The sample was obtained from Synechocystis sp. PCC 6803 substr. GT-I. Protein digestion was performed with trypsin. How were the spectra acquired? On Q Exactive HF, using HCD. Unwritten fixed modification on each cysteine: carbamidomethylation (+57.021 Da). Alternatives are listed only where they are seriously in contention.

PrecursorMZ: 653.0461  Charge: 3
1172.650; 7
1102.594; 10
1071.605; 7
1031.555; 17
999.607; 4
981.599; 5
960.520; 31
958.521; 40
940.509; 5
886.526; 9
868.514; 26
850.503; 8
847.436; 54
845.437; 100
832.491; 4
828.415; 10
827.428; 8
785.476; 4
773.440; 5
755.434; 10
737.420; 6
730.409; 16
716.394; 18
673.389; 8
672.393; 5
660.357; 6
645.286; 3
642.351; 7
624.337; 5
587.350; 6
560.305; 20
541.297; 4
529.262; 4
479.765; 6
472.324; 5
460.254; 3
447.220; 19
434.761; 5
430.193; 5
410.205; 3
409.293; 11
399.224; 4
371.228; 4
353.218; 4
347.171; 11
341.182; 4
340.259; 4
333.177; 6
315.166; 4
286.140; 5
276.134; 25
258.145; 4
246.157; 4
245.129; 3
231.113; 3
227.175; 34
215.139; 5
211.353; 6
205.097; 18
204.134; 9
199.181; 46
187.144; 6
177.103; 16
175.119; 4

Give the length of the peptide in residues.
It contains 19 residues.

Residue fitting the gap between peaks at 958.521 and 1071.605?
The gap amounts to 113.084; the matching residue is leucine or isoleucine (L/I) at residue mass 113.084.

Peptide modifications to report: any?
Modified: yes (deamidation on N12).

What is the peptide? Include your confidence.
LLLSTSGLTLLN[Deamidated]GLLNEGK (confident, 99%)

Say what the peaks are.
int LT-28 187.144 | a2 199.181 | y2 204.134 | int LT 215.139 | b2 227.175 | int SGL 258.145 | int LN[Deamidated]G 286.140 | y3-18 315.166 | y3 333.177 | b3 340.259 | int LLN[Deamidated]G 399.224 | y4-17 430.193 | y4 447.220 | y9^2+ 479.765 | y5 560.305 | b7 672.393 | y6 673.389 | y7 730.409 | b8 785.476 | y8-18 827.428 | y8-17 828.415 | y8 845.437 | b9-18 868.514 | b9 886.526 | y9-18 940.509 | y9 958.521 | b10-18 981.599 | b10 999.607 | y10 1071.605 | y11 1172.650

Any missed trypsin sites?
There are none.